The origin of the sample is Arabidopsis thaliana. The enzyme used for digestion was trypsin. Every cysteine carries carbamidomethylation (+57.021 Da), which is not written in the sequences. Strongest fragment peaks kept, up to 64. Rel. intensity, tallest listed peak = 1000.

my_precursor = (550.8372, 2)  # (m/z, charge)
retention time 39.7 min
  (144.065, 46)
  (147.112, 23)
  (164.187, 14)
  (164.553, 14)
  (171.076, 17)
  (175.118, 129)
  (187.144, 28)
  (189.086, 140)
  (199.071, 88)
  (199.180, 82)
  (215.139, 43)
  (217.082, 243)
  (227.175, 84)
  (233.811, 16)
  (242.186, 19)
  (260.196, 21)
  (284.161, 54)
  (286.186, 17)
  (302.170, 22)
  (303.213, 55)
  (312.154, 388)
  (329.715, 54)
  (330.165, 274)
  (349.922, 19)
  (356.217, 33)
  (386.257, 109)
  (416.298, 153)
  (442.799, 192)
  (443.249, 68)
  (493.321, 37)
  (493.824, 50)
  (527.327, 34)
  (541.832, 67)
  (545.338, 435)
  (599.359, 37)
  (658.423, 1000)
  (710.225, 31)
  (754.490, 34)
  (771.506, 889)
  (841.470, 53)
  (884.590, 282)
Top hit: SELIIIKER, 0.95 / SELIIIEKR, 0.05
Modifications: none; Calculated mass: 1099.6601 Da; Precursor error: -0.2 ppm; Explained intensity: 86%; Stretches of unproven order: S1-E2, I6-E8
Peak labels (top candidate):
175.12,y1+
189.09,a2+
199.07,b2-H2O+
199.18,int LI-CO
217.08,b2+
227.18,int LI
242.19,int IK
302.17,a3+
312.15,b3-H2O+
329.72,y5++
330.17,b3+
356.22,int ELI
386.26,y6++
442.80,y7++
443.25,b4+
527.33,y4-H2O+
541.83,prec-H2O++
545.34,y4+
658.42,y5+
771.51,y6+
884.59,y7+